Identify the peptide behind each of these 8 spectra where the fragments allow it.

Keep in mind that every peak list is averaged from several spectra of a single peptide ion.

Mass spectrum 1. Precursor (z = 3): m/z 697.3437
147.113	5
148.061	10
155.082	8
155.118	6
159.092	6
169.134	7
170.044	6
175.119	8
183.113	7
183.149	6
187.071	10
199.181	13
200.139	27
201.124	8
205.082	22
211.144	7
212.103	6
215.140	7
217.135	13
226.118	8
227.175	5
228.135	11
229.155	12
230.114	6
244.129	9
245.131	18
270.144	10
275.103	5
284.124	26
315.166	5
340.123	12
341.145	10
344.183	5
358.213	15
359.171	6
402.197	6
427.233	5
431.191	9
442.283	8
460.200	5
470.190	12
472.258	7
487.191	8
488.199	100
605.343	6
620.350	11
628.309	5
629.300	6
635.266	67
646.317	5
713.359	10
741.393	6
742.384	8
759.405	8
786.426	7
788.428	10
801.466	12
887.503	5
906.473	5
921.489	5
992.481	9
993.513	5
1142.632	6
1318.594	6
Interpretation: NIPYM(ox)SGPQ(deam)WLHDFVLR
Confidence: 70%
Lower-ranked matches: NIPYMSGPQ(deam)W(ox)LHDFVLR (confidence 10%); N(deam)IPYM(ox)SGPQWLHDFVLR (confidence 10%)
The peaks do not settle the modification site.
Peak identities for the leading candidate:
147.113	5	?
148.061	10	?
155.082	8	?
155.118	6	?
159.092	6	imm W
169.134	7	?
170.044	6	?
175.119	8	y1
183.113	7	?
183.149	6	?
187.071	10	?
199.181	13	?
200.139	27	a2
201.124	8	?
205.082	22	?
211.144	7	?
212.103	6	?
215.140	7	?
217.135	13	?
226.118	8	?
227.175	5	?
228.135	11	b2
229.155	12	?
230.114	6	?
244.129	9	?
245.131	18	?
270.144	10	?
275.103	5	?
284.124	26	?
315.166	5	?
340.123	12	?
341.145	10	?
344.183	5	?
358.213	15	?
359.171	6	?
402.197	6	?
427.233	5	?
431.191	9	?
442.283	8	?
460.200	5	?
470.190	12	?
472.258	7	?
487.191	8	?
488.199	100	?
605.343	6	?
620.350	11	?
628.309	5	?
629.300	6	?
635.266	67	b5
646.317	5	?
713.359	10	?
741.393	6	?
742.384	8	?
759.405	8	?
786.426	7	y6
788.428	10	?
801.466	12	?
887.503	5	?
906.473	5	?
921.489	5	?
992.481	9	?
993.513	5	?
1142.632	6	?
1318.594	6	?

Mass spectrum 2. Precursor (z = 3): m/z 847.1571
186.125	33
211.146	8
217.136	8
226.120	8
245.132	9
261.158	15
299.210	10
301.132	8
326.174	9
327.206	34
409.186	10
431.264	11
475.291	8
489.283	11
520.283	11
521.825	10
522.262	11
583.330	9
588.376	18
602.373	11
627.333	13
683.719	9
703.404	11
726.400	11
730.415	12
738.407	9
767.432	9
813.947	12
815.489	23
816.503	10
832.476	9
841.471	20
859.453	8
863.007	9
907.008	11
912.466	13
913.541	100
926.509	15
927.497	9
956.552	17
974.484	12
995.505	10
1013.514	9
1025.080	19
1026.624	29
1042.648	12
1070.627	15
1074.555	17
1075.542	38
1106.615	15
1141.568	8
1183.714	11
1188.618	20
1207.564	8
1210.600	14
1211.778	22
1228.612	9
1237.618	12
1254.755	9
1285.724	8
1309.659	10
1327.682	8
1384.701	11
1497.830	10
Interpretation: SGLLRDITTILANEKVNVLGVASR
Confidence: 90%
Lower-ranked matches: none in contention
Peak identities:
186.125	33	?
211.146	8	?
217.136	8	?
226.120	8	?
245.132	9	y2-NH3
261.158	15	?
299.210	10	?
301.132	8	?
326.174	9	?
327.206	34	int. NVL
409.186	10	?
431.264	11	?
475.291	8	?
489.283	11	y5
520.283	11	?
521.825	10	y10++
522.262	11	?
583.330	9	?
588.376	18	?
602.373	11	y6
627.333	13	?
683.719	9	?
703.404	11	?
726.400	11	?
730.415	12	?
738.407	9	b7-NH3
767.432	9	?
813.947	12	?
815.489	23	y8
816.503	10	y8 iso1
832.476	9	?
841.471	20	precursor-NH3+++
859.453	8	?
863.007	9	b16++
907.008	11	?
912.466	13	?
913.541	100	?
926.509	15	?
927.497	9	?
956.552	17	?
974.484	12	?
995.505	10	?
1013.514	9	?
1025.080	19	?
1026.624	29	?
1042.648	12	y10
1070.627	15	b10
1074.555	17	?
1075.542	38	?
1106.615	15	?
1141.568	8	?
1183.714	11	b11
1188.618	20	?
1207.564	8	?
1210.600	14	?
1211.778	22	?
1228.612	9	?
1237.618	12	?
1254.755	9	b12
1285.724	8	y12
1309.659	10	?
1327.682	8	?
1384.701	11	?
1497.830	10	b14

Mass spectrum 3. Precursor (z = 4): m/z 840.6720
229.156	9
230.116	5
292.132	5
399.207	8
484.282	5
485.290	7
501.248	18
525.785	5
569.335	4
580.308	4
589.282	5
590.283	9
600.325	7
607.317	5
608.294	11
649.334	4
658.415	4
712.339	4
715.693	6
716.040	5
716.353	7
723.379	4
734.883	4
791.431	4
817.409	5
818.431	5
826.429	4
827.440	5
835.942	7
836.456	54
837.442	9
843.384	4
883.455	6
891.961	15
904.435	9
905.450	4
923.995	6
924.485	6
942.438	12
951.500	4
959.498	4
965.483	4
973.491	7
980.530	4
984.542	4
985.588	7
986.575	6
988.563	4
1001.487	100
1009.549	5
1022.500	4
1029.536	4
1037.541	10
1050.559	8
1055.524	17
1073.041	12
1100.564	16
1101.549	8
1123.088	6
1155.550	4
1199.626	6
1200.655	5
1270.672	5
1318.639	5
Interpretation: GMLSHWM(ox)VIKDGIISNYQAVVPSTWNSGPR
Confidence: 75%
Lower-ranked matches: GMLSHWMVIKDGIISNYQAVVP(ox)STWNSGPR (confidence 5%); GM(ox)LSHWMVIKDGIISNYQAVVPSTWNSGPR (confidence 5%)
The peaks do not settle the modification site.
Peak identities for the leading candidate:
229.156	9	?
230.116	5	?
292.132	5	?
399.207	8	y4-NH3
484.282	5	?
485.290	7	?
501.248	18	y9++
525.785	5	?
569.335	4	?
580.308	4	?
589.282	5	?
590.283	9	?
600.325	7	b10++
607.317	5	?
608.294	11	?
649.334	4	?
658.415	4	?
712.339	4	b6
715.693	6	?
716.040	5	?
716.353	7	y6
723.379	4	?
734.883	4	?
791.431	4	?
817.409	5	y7
818.431	5	?
826.429	4	y29++++
827.440	5	?
835.942	7	?
836.456	54	?
837.442	9	?
843.384	4	?
883.455	6	y24+++
891.961	15	?
904.435	9	y8
905.450	4	y8 iso1
923.995	6	?
924.485	6	?
942.438	12	?
951.500	4	?
959.498	4	?
965.483	4	?
973.491	7	?
980.530	4	?
984.542	4	?
985.588	7	?
986.575	6	?
988.563	4	?
1001.487	100	y9
1009.549	5	?
1022.500	4	?
1029.536	4	?
1037.541	10	?
1050.559	8	?
1055.524	17	?
1073.041	12	?
1100.564	16	y10
1101.549	8	y29+++
1123.088	6	?
1155.550	4	?
1199.626	6	b10
1200.655	5	?
1270.672	5	y12
1318.639	5	?

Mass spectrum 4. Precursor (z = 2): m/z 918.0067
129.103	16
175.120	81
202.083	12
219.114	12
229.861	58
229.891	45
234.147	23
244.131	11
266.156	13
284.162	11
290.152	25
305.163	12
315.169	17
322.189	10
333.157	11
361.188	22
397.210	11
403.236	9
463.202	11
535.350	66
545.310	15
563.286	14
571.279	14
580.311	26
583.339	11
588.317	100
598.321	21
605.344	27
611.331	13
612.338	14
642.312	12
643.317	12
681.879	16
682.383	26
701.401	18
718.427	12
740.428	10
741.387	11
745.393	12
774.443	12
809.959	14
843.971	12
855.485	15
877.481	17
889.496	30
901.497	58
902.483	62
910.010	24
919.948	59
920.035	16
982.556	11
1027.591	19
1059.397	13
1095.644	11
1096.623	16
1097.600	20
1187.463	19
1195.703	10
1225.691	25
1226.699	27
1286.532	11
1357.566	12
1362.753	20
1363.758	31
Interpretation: AFAALHKELIVASSYSK
Confidence: 90%
Lower-ranked matches: none in contention
Peak identities:
129.103	16	y1-H2O
175.120	81	?
202.083	12	?
219.114	12	b2
229.861	58	?
229.891	45	?
234.147	23	y2
244.131	11	?
266.156	13	?
284.162	11	?
290.152	25	b3
305.163	12	?
315.169	17	?
322.189	10	?
333.157	11	?
361.188	22	b4
397.210	11	y3
403.236	9	?
463.202	11	?
535.350	66	?
545.310	15	?
563.286	14	?
571.279	14	y5
580.311	26	?
583.339	11	a6
588.317	100	?
598.321	21	?
605.344	27	?
611.331	13	b6
612.338	14	?
642.312	12	y6
643.317	12	?
681.879	16	?
682.383	26	?
701.401	18	?
718.427	12	?
740.428	10	?
741.387	11	y7
745.393	12	?
774.443	12	?
809.959	14	?
843.971	12	?
855.485	15	?
877.481	17	?
889.496	30	?
901.497	58	?
902.483	62	?
910.010	24	?
919.948	59	?
920.035	16	?
982.556	11	?
1027.591	19	?
1059.397	13	?
1095.644	11	?
1096.623	16	?
1097.600	20	?
1187.463	19	?
1195.703	10	?
1225.691	25	?
1226.699	27	?
1286.532	11	?
1357.566	12	?
1362.753	20	?
1363.758	31	?

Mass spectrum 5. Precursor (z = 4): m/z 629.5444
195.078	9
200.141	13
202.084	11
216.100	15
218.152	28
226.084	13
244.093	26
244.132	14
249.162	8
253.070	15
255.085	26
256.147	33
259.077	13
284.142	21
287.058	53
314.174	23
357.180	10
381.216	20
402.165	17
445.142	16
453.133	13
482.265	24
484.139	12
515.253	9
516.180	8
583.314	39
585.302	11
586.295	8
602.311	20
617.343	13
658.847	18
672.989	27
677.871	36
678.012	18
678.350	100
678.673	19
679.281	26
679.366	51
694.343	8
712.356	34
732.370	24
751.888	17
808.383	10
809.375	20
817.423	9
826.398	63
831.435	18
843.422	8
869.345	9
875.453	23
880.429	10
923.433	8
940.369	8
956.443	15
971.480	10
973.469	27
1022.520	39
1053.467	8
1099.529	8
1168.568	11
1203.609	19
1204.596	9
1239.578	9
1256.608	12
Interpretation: ASNELAKEQGAC(cam)PWFNETTYAK
Confidence: 99%
Lower-ranked matches: none in contention
Peak identities:
195.078	9	?
200.141	13	y2-H2O
202.084	11	?
216.100	15	?
218.152	28	y2
226.084	13	?
244.093	26	?
244.132	14	?
249.162	8	?
253.070	15	?
255.085	26	?
256.147	33	?
259.077	13	?
284.142	21	?
287.058	53	?
314.174	23	int. ELA
357.180	10	int. NEL
381.216	20	y3
402.165	17	b4
445.142	16	?
453.133	13	?
482.265	24	y4
484.139	12	?
515.253	9	b5
516.180	8	?
583.314	39	y5
585.302	11	?
586.295	8	b6
602.311	20	?
617.343	13	?
658.847	18	?
672.989	27	?
677.871	36	?
678.012	18	?
678.350	100	?
678.673	19	?
679.281	26	?
679.366	51	?
694.343	8	y6-H2O
712.356	34	y6
732.370	24	?
751.888	17	?
808.383	10	y7-H2O
809.375	20	y7-NH3
817.423	9	?
826.398	63	y7
831.435	18	?
843.422	8	b8
869.345	9	?
875.453	23	?
880.429	10	?
923.433	8	?
940.369	8	?
956.443	15	y8-NH3
971.480	10	b9
973.469	27	y8
1022.520	39	?
1053.467	8	?
1099.529	8	?
1168.568	11	?
1203.609	19	?
1204.596	9	?
1239.578	9	y10-NH3
1256.608	12	y10

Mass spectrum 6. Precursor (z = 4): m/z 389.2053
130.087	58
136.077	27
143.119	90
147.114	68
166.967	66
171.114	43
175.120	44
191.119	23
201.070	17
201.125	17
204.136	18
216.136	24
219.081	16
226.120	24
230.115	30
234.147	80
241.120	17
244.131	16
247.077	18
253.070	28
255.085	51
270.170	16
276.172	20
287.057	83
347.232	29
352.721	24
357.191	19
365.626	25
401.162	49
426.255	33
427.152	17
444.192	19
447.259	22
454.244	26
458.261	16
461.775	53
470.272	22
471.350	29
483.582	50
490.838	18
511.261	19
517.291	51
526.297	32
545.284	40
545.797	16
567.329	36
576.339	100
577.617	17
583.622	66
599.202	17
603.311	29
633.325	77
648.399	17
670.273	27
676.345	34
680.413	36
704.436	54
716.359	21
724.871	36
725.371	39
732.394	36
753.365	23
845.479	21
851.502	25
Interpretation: DKC(cam)VEAFKTQISK
Confidence: 99%
Lower-ranked matches: none in contention
Peak identities:
130.087	58	y1-NH3
136.077	27	?
143.119	90	?
147.114	68	y1
166.967	66	?
171.114	43	?
175.120	44	?
191.119	23	?
201.070	17	?
201.125	17	?
204.136	18	?
216.136	24	a2
219.081	16	?
226.120	24	b2-H2O
230.115	30	?
234.147	80	y2
241.120	17	?
244.131	16	b2
247.077	18	?
253.070	28	?
255.085	51	?
270.170	16	?
276.172	20	?
287.057	83	?
347.232	29	y3
352.721	24	y6++
357.191	19	?
365.626	25	?
401.162	49	?
426.255	33	y7++
427.152	17	?
444.192	19	?
447.259	22	?
454.244	26	?
458.261	16	y4-NH3
461.775	53	y8++
470.272	22	?
471.350	29	?
483.582	50	?
490.838	18	?
511.261	19	?
517.291	51	y9-H2O++
526.297	32	y9++
545.284	40	?
545.797	16	?
567.329	36	?
576.339	100	y5
577.617	17	?
583.622	66	?
599.202	17	?
603.311	29	?
633.325	77	?
648.399	17	?
670.273	27	?
676.345	34	?
680.413	36	?
704.436	54	y6
716.359	21	?
724.871	36	?
725.371	39	?
732.394	36	?
753.365	23	?
845.479	21	?
851.502	25	y7

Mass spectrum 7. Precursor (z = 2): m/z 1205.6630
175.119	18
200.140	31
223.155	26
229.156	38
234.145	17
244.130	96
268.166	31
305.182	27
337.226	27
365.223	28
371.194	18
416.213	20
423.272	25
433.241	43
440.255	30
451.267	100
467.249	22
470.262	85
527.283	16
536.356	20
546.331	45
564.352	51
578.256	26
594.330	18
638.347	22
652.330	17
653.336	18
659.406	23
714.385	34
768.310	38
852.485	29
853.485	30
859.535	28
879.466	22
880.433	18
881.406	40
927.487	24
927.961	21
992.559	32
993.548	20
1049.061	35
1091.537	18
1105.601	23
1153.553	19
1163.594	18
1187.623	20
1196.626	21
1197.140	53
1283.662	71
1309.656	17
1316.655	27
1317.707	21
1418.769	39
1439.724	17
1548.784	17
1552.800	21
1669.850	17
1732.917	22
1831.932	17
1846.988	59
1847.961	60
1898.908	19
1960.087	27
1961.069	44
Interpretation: TVLHINSNITTDEISLLLQASK
Confidence: 99%
Lower-ranked matches: none in contention
Peak identities:
175.119	18	?
200.140	31	?
223.155	26	?
229.156	38	?
234.145	17	y2
244.130	96	?
268.166	31	?
305.182	27	y3
337.226	27	?
365.223	28	?
371.194	18	?
416.213	20	y4-NH3
423.272	25	a4
433.241	43	y4
440.255	30	?
451.267	100	b4
467.249	22	?
470.262	85	?
527.283	16	?
536.356	20	a5
546.331	45	y5
564.352	51	b5
578.256	26	?
594.330	18	?
638.347	22	?
652.330	17	?
653.336	18	?
659.406	23	y6
714.385	34	?
768.310	38	?
852.485	29	?
853.485	30	?
859.535	28	y8
879.466	22	b8
880.433	18	?
881.406	40	?
927.487	24	?
927.961	21	?
992.559	32	b9
993.548	20	b9 iso1
1049.061	35	y19++
1091.537	18	?
1105.601	23	y20++
1153.553	19	?
1163.594	18	?
1187.623	20	?
1196.626	21	precursor-H2O++
1197.140	53	precursor-NH3++
1283.662	71	?
1309.656	17	b12
1316.655	27	?
1317.707	21	y12
1418.769	39	y13
1439.724	17	?
1548.784	17	?
1552.800	21	?
1669.850	17	?
1732.917	22	y16
1831.932	17	?
1846.988	59	y17
1847.961	60	b17-NH3
1898.908	19	?
1960.087	27	y18
1961.069	44	b18-NH3

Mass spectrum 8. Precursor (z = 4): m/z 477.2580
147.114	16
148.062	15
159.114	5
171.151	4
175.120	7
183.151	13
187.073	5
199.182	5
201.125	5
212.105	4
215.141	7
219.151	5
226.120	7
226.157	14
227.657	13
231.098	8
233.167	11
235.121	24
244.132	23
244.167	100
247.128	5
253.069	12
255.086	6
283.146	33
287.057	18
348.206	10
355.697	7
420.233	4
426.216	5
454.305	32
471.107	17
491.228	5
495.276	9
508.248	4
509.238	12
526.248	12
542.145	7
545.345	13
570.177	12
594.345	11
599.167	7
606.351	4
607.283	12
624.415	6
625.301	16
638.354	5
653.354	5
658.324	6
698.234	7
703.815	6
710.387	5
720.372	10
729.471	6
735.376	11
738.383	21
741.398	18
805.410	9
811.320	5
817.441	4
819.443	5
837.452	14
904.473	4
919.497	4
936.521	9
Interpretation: LGHTDTLVVC(cam)DAGLPIPK
Confidence: 90%
Lower-ranked matches: none in contention
Peak identities:
147.114	16	y1
148.062	15	?
159.114	5	?
171.151	4	?
175.120	7	?
183.151	13	?
187.073	5	?
199.182	5	?
201.125	5	?
212.105	4	?
215.141	7	?
219.151	5	?
226.120	7	?
226.157	14	y2-H2O
227.657	13	y4++
231.098	8	?
233.167	11	?
235.121	24	?
244.132	23	?
244.167	100	y2
247.128	5	?
253.069	12	?
255.086	6	?
283.146	33	?
287.057	18	?
348.206	10	?
355.697	7	?
420.233	4	?
426.216	5	?
454.305	32	y4
471.107	17	?
491.228	5	?
495.276	9	?
508.248	4	?
509.238	12	?
526.248	12	?
542.145	7	?
545.345	13	?
570.177	12	?
594.345	11	?
599.167	7	?
606.351	4	?
607.283	12	b6-H2O
624.415	6	y6
625.301	16	b6
638.354	5	?
653.354	5	?
658.324	6	?
698.234	7	?
703.815	6	?
710.387	5	a7
720.372	10	b7-H2O
729.471	6	?
735.376	11	?
738.383	21	b7
741.398	18	?
805.410	9	?
811.320	5	?
817.441	4	?
819.443	5	b8-H2O
837.452	14	b8
904.473	4	?
919.497	4	?
936.521	9	b9

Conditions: Sample source (organism): Escherichia coli. Fragmentation technique: HCD.